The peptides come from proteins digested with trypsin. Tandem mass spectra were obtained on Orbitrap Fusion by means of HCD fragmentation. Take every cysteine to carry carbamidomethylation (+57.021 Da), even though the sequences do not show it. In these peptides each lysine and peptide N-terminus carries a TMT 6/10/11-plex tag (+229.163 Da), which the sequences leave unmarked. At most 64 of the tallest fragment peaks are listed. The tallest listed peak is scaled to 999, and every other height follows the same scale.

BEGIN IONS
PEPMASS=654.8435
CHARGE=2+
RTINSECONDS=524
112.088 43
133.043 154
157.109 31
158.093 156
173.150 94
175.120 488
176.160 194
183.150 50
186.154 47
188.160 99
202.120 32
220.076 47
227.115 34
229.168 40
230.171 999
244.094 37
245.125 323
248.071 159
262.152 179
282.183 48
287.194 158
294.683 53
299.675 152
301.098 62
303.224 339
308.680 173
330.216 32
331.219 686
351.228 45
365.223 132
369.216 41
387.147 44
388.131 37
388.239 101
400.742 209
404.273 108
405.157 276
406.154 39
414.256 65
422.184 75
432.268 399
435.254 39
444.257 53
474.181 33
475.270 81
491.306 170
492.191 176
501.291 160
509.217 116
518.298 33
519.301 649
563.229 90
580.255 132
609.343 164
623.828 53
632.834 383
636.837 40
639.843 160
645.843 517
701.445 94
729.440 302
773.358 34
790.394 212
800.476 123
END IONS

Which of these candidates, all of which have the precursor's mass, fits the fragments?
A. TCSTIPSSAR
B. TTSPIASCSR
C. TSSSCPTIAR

Candidate B, TTSPIASCSR. b and y ions matched to peaks: 2 for A, 11 for B and 2 for C.

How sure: 99%
Assigned peaks:
mz,ion
230.171,whole tag
331.219,b1
519.301,b3
645.843,precursor-H2O++
175.120,y1
432.268,b2
303.224,a1
245.125,y2-NH3
729.440,b5
405.157,y3-NH3
790.394,y7
262.152,y2
492.191,y4-NH3
491.306,a3
501.291,b3-H2O
248.071,internal-SC
158.093,y1-NH3
133.043,imm C(cam)
580.255,y5
800.476,b6
509.217,y4
404.273,a2
701.445,a5
563.229,y5-NH3
422.184,y3
414.256,b2-H2O
282.183,internal-PIA
220.076,internal-SC-CO
112.088,imm R-NH3
369.216,internal-SPIA
773.358,y7-NH3
157.109,y1-H2O